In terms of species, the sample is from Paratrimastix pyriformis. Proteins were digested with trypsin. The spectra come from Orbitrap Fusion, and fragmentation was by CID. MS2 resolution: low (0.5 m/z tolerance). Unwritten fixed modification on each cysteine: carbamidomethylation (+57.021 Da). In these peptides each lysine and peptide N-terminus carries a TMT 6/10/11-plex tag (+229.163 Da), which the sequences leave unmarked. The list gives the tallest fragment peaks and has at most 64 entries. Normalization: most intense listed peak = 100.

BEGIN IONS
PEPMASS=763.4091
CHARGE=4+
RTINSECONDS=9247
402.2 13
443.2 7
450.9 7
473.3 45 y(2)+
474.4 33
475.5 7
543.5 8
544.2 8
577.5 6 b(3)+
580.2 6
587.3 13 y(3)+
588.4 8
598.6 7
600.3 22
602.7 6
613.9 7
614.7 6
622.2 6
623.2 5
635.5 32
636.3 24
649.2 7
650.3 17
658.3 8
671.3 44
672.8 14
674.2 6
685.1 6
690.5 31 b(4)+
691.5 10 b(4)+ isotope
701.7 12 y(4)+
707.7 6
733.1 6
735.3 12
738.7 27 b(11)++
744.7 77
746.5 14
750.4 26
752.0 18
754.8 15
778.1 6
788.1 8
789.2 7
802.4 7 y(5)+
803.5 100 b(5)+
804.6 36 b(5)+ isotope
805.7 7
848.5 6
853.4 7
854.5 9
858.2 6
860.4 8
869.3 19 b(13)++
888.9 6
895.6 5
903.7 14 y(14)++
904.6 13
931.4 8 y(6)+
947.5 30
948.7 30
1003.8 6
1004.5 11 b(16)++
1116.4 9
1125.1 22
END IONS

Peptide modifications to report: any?
No, nothing to report.

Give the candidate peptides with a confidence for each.
SFLIIPDTETENFAQAIETNNPK
Conf.: almost certain
Alternative assignments: none

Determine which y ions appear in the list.
y2, y3, y4, y5, y6 and y14.

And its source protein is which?
Uncharacterized protein (PAPYR_5774, A0ABQ8UM50), residues 11 to 33.